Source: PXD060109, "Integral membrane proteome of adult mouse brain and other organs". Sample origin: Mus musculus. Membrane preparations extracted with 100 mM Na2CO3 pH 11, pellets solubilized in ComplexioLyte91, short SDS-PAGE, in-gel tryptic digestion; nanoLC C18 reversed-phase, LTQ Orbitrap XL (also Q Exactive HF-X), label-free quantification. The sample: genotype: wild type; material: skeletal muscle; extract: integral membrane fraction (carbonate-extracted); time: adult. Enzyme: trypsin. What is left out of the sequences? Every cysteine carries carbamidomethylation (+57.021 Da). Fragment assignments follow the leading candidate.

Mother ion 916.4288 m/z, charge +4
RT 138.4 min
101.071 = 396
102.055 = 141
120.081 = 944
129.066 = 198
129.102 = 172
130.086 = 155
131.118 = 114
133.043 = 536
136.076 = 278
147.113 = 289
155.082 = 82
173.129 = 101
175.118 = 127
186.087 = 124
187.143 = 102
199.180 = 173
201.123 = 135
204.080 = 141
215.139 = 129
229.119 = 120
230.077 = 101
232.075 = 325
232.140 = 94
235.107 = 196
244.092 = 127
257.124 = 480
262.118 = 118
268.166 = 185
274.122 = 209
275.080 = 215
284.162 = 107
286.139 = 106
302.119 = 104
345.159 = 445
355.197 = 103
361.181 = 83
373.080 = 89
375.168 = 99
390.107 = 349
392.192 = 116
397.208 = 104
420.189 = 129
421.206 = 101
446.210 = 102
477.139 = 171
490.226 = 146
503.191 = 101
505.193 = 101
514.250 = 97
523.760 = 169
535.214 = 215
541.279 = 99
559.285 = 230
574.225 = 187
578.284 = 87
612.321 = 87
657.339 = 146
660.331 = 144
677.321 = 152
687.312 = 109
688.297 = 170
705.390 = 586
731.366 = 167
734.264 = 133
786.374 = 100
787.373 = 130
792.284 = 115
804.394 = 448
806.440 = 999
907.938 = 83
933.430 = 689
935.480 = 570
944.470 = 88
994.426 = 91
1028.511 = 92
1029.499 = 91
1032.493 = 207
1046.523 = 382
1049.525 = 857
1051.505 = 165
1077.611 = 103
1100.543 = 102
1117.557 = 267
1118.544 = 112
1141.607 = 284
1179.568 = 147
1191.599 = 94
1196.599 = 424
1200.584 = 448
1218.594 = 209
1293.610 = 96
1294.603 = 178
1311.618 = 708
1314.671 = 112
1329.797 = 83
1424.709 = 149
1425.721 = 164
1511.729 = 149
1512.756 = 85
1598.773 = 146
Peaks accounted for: nothing assigned
Top candidate: unassigned
Observed mass: 3661.686 Da